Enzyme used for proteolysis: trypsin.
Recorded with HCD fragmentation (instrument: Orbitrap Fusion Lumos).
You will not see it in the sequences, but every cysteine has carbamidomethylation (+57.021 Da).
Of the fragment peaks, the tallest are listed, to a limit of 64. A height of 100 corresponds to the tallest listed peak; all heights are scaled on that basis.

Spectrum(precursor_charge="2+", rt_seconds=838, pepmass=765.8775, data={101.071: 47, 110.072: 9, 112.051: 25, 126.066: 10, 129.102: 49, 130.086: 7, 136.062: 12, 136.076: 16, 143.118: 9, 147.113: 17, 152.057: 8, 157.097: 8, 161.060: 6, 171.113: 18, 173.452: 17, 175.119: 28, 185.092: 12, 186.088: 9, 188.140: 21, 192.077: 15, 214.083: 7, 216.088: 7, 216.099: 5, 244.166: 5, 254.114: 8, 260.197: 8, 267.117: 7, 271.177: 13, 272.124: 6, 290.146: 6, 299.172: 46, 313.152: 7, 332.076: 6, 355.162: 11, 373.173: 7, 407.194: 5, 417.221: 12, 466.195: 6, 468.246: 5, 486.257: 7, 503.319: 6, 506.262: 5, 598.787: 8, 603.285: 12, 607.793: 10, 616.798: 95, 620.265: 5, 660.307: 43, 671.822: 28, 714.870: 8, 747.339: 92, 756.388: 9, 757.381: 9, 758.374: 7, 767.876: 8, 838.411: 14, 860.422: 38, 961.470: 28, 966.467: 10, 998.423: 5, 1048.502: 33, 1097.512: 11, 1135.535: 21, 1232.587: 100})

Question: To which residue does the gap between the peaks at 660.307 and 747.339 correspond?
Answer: The distance between the peaks is 87.032, which fits the residue mass of serine (S), 87.032.

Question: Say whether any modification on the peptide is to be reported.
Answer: None.

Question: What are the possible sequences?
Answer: LGQPSSTLSGGENQR [near certain]

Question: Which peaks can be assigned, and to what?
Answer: {"1232.587": "y12", "616.798": "y12 2+", "747.339": "y7", "101.071": "immonium Q", "299.172": "b3", "660.307": "y6", "860.422": "y8", "1048.502": "y10", "175.119": "y1", "671.822": "y13-H2O 2+", "961.470": "y9", "1135.535": "y11", "171.113": "b2", "271.177": "a3", "185.092": "PS internal", "603.285": "y5", "417.221": "y3", "1097.512": "b12-NH3", "607.793": "y12-H2O 2+", "186.088": "GQ internal", "143.118": "a2", "157.097": "PS-CO internal", "254.114": "PSS-H2O internal", "373.173": "PSST internal", "486.257": "PSSTL internal", "313.152": "QPS internal", "272.124": "PSS internal"}

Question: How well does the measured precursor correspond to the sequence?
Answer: The deviation from the calculated m/z of 765.8790 is -1.9 ppm.